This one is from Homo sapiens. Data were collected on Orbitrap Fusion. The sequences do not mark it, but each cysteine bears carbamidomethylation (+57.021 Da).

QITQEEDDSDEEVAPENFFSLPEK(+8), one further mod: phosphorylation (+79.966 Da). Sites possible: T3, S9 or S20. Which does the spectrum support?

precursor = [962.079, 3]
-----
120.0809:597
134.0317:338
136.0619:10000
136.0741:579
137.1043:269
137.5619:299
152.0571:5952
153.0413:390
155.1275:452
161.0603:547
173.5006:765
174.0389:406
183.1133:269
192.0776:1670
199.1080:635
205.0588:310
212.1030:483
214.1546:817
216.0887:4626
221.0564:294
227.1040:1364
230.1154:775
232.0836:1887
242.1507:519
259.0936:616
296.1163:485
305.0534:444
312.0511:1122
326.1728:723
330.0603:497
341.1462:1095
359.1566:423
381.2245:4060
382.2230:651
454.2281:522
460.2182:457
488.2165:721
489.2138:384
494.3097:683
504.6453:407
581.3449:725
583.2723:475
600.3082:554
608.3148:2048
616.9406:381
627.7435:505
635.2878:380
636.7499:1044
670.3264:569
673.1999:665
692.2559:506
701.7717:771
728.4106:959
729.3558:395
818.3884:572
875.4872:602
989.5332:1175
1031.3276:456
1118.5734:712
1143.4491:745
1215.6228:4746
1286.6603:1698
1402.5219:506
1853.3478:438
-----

Site: S9. Peptide: QITQEEDDS(ph)DEEVAPENFFSLPEK(+8). Ion(s) b5 at 600.3082 and b6 at 729.3558: match for S9, no match for T3. Modification at S9 explains y10²⁺ at 608.3148, y10 at 1215.6228 and y11 at 1286.6603; modification at S20 does not.

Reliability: high, 99%
Fragment ions:
120.0809	immonium F
155.1275	y1
214.1546	a2
242.1507	b2
326.1728	b3-NH3
341.1462	internal PEN
359.1566	internal TQE
381.2245	y3
382.2230	y3 13C
454.2281	b4-NH3
488.2165	internal PENF
489.2138	internal PENF 13C
494.3097	y4
581.3449	y5
583.2723	b5-NH3
600.3082	b5
608.3148	y10²⁺
635.2878	internal PENFF
728.4106	y6
729.3558	b6
875.4872	y7
989.5332	y8
1118.5734	y9
1143.4491	b10-H3PO4
1215.6228	y10
1286.6603	y11